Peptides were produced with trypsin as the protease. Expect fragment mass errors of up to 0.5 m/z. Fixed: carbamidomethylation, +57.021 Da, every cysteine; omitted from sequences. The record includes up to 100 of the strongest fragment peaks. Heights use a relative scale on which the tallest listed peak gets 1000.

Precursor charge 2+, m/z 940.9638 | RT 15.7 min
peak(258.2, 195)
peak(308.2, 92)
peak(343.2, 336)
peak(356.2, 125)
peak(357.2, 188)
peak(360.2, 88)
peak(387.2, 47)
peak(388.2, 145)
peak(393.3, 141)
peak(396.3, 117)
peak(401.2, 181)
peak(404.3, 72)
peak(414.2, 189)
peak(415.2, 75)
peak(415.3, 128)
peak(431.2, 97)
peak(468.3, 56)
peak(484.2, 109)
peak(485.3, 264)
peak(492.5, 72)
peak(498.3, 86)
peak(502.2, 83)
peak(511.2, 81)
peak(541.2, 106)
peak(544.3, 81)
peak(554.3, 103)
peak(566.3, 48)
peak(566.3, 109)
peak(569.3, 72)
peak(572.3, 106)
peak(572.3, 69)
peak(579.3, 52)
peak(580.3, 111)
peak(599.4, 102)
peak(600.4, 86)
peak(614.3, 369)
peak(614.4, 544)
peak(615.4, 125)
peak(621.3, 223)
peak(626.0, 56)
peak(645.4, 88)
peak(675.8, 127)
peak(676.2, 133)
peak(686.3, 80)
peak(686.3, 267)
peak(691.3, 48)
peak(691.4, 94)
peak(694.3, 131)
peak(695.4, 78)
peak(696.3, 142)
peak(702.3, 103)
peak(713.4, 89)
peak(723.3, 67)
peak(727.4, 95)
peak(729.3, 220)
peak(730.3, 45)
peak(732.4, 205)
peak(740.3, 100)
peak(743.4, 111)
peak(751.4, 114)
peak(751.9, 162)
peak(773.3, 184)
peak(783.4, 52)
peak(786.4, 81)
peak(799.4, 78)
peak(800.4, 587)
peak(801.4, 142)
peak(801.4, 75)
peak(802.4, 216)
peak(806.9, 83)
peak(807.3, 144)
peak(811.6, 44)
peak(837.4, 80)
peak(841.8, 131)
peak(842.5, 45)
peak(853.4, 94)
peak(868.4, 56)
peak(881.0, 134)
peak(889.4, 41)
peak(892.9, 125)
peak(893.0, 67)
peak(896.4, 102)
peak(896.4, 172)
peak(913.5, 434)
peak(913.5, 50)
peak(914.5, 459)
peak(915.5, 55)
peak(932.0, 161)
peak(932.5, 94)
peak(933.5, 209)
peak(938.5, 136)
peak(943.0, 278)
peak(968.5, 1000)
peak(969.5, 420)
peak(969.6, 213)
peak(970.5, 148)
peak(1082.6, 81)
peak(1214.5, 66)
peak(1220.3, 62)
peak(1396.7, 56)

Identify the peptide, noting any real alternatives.
#1 NLDAAEDAIPEQPLEQK, 99%

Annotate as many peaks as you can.
- y2-NH3, 258.2
- b3, 343.2
- y3-NH3, 387.2
- b4-H2O, 396.3
- y3, 404.3
- b4, 414.2
- b5-NH3, 468.3
- b5, 485.3
- y5, 614.4
- y5 isotope, 615.4
- b7, 729.3
- b7 isotope, 730.3
- b8-NH3, 783.4
- b8, 800.4
- b8 isotope, 801.4
- y7-H2O, 853.4
- b9-NH3, 896.4
- b9, 913.5
- precursor-H2O++, 932.0
- y8, 968.5
- y8 isotope, 969.5
- y12, 1396.7

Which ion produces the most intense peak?
m/z 968.5 is assigned as y8, that is, the last 8 residues (PEQPLEQK), charge 1+.

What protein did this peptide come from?
Multifunctional protein URA2 (URA2, P07259), residues 1866 to 1882.